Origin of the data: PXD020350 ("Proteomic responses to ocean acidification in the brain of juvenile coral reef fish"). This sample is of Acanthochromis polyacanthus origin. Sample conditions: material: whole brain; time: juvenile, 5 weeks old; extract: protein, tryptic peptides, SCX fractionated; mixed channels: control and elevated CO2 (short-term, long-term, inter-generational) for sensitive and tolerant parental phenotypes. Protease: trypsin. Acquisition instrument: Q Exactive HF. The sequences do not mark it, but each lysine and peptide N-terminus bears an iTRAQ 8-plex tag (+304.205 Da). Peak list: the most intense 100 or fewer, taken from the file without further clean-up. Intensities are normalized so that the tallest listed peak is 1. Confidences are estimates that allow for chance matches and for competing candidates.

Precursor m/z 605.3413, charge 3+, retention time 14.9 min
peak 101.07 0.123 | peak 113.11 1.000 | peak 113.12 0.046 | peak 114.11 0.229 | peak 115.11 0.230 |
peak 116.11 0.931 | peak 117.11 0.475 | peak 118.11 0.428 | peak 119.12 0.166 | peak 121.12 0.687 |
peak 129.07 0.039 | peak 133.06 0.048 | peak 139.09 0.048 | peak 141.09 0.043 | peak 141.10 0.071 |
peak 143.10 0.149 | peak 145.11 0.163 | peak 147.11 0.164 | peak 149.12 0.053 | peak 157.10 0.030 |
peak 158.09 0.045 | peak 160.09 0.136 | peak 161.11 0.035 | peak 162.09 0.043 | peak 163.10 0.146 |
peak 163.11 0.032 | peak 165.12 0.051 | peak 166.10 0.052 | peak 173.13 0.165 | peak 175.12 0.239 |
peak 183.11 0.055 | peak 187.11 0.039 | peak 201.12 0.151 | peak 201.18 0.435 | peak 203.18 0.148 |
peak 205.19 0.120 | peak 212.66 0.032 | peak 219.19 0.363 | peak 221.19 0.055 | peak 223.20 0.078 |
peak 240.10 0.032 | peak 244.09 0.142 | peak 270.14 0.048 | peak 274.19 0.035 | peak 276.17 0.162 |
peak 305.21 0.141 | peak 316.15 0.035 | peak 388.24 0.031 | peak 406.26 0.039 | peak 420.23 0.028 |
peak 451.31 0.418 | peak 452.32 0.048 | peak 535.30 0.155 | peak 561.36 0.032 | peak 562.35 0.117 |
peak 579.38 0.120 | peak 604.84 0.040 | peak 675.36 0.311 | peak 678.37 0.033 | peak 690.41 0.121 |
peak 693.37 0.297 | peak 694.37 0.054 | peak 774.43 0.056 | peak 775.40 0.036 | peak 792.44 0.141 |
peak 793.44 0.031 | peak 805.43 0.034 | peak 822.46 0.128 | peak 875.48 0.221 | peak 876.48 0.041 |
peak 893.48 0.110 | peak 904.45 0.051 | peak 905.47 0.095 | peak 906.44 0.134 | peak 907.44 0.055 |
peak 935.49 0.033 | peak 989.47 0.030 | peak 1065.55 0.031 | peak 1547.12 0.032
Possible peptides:
1) TEASVTVDQQK (0.99)
Elemental formula: C63[13C]14H132N20[15N]2O27
Theoretical neutral mass: 1813.0043 Da
Precursor mass error: -1.2 ppm
Cleavages seen: 8 of 10
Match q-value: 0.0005
Source protein: Protein kinase C and casein kinase substrate in neurons 1a (A0A3Q1F9L7)
Residues: 178-188
Precursor neutral mass: 1813.002 Da
Order not fixed by the main ion series: A3-S4, D8-Q9
Annotated peaks:
ion	m/z
y1	451.31
y2	579.38
y4	822.46
b1	406.26
b2	535.30
b4	693.37
b5	792.44
b6	893.48
y2-H2O	561.36
y2-NH3	562.35
y3-NH3	690.41
y4-NH3	805.43
b4-H2O	675.36
b5-H2O	774.43
b6-H2O	875.48
int. TVD	316.15
imm(Q)	101.07
tag ion	305.21
reporter	113.11
reporter	113.12
reporter	114.11
reporter	115.11
reporter	116.11
reporter	117.11
reporter	118.11
reporter	119.12
reporter	121.12
y1 iso1	452.32
b4 iso1	694.37
b5 iso1	793.44
b6-H2O iso1	876.48